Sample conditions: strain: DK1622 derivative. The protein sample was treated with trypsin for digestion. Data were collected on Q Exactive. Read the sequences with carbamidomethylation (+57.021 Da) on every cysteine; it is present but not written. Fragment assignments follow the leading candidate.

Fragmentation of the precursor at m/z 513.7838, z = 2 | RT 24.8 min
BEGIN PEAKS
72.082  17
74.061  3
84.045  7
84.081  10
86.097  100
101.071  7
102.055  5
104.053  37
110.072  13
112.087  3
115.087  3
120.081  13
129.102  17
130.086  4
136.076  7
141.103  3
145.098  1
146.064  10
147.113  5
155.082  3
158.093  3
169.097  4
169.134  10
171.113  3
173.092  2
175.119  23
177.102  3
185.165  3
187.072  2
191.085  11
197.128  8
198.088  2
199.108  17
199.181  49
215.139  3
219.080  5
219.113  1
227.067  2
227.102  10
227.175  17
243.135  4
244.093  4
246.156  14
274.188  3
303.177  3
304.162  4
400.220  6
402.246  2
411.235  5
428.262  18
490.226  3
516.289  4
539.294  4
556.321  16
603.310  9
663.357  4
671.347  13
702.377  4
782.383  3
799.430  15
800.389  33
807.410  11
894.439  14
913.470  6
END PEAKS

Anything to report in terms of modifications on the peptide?
No reportable modification.

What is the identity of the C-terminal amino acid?
Arginine, i.e. R.

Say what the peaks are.
72.08 [Imm-V], 84.05 [Imm-E-H2O], 86.10 [Imm-L/I], 101.07 [Imm-Q], 102.06 [Imm-E], 112.09 [Imm-R-NH3], 155.08 [PG internal], 158.09 [y1-NH3+], 175.12 [y1+], 199.18 [a2+], 215.14 [LE-CO internal], 227.18 [b2+], 243.14 [LE internal], 244.09 [DQ internal], 274.19 [y2+], 411.24 [y4-NH3+], 428.26 [y4+], 539.29 [y5-NH3+], 556.32 [y5+], 671.35 [y6+], 782.38 [y7-H2O+], 800.39 [y7+], 913.47 [y8+]

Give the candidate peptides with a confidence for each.
LLEDQPGVR
How sure: near certain
Another precursor seems to contribute: MSGSFNVQR, 2+, precursor 513.25. Ions: 219.08 [b2+], 303.18 [y2+], 402.25 [y3+], 516.29 [y4+], 663.36 [y5+], 807.41 [y7+], 894.44 [y8+]